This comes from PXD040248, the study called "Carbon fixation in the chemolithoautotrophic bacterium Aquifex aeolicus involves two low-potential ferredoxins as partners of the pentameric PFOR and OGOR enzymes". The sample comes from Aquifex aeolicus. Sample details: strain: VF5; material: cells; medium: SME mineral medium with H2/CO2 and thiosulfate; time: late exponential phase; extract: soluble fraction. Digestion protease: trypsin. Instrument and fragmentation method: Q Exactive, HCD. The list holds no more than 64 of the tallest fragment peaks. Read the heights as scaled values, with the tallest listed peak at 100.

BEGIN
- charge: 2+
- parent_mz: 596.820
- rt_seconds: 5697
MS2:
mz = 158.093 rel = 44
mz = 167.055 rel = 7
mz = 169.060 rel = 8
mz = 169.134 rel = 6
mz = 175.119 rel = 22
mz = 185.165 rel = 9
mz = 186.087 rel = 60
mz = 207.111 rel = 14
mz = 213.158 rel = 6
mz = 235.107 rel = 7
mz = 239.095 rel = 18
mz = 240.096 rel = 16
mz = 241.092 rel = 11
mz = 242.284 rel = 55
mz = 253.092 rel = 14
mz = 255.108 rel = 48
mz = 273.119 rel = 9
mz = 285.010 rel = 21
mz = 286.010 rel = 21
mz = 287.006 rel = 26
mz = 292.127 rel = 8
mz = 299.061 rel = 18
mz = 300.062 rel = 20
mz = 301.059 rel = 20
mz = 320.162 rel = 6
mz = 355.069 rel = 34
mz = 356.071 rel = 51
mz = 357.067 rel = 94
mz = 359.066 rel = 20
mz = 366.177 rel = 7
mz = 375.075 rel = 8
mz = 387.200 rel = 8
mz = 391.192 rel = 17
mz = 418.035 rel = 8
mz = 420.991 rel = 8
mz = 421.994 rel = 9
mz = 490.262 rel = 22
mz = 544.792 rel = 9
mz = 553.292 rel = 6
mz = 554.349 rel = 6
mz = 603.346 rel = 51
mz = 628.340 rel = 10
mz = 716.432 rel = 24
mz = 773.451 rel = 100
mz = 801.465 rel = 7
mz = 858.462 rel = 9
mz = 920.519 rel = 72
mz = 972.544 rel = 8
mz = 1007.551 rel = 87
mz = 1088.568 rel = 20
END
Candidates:
1) NASFGILVSER (0.99)
PTMs: none
Formula: C52H85N15O17
Calculated monoisotopic mass: 1191.6248 Da
Backbone bonds with an ion: 8 of 10
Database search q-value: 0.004
Protein match: Anthranilate phosphoribosyltransferase (trpD, O66576)
Position in protein: 296-306
Organism: Aquifex aeolicus
Measured neutral mass: 1191.625 Da
Cleavage: one end was not made by the enzyme
Residues whose order the peaks leave open: N1-A2, S9-E10
Assigned peaks: [(773.451, "y7"), (1007.551, "y9"), (920.519, "y8"), (186.087, "b2"), (603.346, "y5"), (255.108, "b3-H2O"), (158.093, "a2"), (716.432, "y6"), (490.262, "y4"), (175.119, "y1"), (391.192, "y3"), (207.111, "internal SF-CO"), (185.165, "internal LV-CO"), (273.119, "b3"), (292.127, "internal SFG"), (169.060, "b2-NH3"), (235.107, "internal SF"), (213.158, "internal LV")]